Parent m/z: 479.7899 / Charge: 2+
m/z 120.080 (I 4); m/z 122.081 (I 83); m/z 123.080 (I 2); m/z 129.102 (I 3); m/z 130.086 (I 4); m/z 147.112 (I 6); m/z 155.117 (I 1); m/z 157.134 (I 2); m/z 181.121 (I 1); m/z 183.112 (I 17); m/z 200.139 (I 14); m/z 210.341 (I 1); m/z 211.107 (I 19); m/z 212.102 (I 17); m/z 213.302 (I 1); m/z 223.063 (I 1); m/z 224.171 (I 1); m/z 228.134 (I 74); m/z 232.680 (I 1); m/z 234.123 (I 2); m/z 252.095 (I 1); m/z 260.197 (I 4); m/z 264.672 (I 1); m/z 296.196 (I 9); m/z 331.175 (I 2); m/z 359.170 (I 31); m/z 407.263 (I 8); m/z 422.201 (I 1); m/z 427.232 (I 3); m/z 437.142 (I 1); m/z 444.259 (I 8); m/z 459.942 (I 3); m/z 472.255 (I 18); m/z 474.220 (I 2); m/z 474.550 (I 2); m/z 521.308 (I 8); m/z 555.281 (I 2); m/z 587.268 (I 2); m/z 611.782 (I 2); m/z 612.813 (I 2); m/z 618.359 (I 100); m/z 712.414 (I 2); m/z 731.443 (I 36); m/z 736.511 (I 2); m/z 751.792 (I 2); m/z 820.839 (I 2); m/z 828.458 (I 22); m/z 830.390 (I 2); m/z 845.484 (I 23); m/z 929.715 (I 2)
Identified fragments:
m/z 618.359: y5
m/z 228.134: b2
m/z 731.443: y6
m/z 359.170: int PNF
m/z 845.484: y7
m/z 828.458: y7-NH3
m/z 211.107: b2-NH3
m/z 472.255: int LPNF
m/z 212.102: int PN
m/z 200.139: a2
m/z 521.308: y4
m/z 407.263: y3
m/z 147.112: y1
m/z 260.197: y2
m/z 130.086: y1-NH3
m/z 120.080: imm F
m/z 129.102: y1-H2O
Possible sequences:
* LNLPNFLK: 0.99
Chemical formula: C46H75N11O11 | Matched intensity: 70% | Bonds covered: 7 of 7 | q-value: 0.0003 | Observed mass: 957.565 Da

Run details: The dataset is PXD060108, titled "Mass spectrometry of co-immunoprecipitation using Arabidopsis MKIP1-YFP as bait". Species sampled: Arabidopsis thaliana. Soluble leaf proteins immunoprecipitated with anti-YFP µMACS beads; TCA precipitation, microwave trypsin digestion, optional Phoenix cleanup; nanoAcquity C18 90-min gradient, Q Exactive DDA top12 HCD; MaxQuant. The sample: strain: Col-0; extract: anti-YFP co-immunoprecipitate. The digest was prepared with trypsin. Instrument used: Q Exactive. Processing: isotope clusters collapsed and converted to charge 1; other peaks left as measured.